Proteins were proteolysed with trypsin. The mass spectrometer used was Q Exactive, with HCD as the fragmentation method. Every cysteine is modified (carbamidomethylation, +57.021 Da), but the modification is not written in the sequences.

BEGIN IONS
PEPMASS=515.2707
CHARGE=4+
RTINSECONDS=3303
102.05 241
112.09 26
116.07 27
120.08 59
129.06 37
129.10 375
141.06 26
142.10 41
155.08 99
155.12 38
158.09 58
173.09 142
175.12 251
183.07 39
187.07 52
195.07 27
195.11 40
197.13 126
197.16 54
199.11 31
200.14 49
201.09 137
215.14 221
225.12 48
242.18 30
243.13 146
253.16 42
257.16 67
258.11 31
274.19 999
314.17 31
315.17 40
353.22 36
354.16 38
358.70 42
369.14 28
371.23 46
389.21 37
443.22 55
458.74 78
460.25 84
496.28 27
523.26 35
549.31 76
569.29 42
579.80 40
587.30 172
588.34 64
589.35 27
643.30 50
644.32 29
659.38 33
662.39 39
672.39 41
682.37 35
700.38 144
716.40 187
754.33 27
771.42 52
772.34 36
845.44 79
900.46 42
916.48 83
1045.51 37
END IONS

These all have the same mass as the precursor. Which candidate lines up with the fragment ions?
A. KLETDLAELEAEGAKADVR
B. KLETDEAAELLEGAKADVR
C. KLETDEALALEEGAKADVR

Pick A, KLETDLAELEAEGAKADVR.

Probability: 99%
Assigned peaks: 102.05 [imm E], 112.09 [imm R-NH3], 129.06 [int GA], 158.09 [y1-NH3], 173.09 [int AE-CO], 175.12 [y1], 183.07 [int AE-H2O], 187.07 [int EG], 195.11 [y3 2+], 200.14 [int AK], 201.09 [int AE], 215.14 [int LE-CO], 225.12 [int LE-H2O], 242.18 [b2], 243.13 [int LE], 257.16 [y2-NH3], 258.11 [int AEG], 274.19 [y2], 314.17 [int LAE], 315.17 [int KAD], 353.22 [b3-H2O], 358.70 [y7 2+], 371.23 [b3], 389.21 [y3], 443.22 [y4-NH3], 458.74 [y9 2+], 460.25 [y4], 523.26 [y10 2+], 569.29 [b5-H2O], 579.80 [y11 2+], 587.30 [b5], 588.34 [y5], 644.32 [y12 2+], 659.38 [y6], 672.39 [a6], 682.37 [b6-H2O], 700.38 [b6], 716.40 [y7], 771.42 [b7], 845.44 [y8], 900.46 [b8], 916.48 [y9], 1045.51 [y10]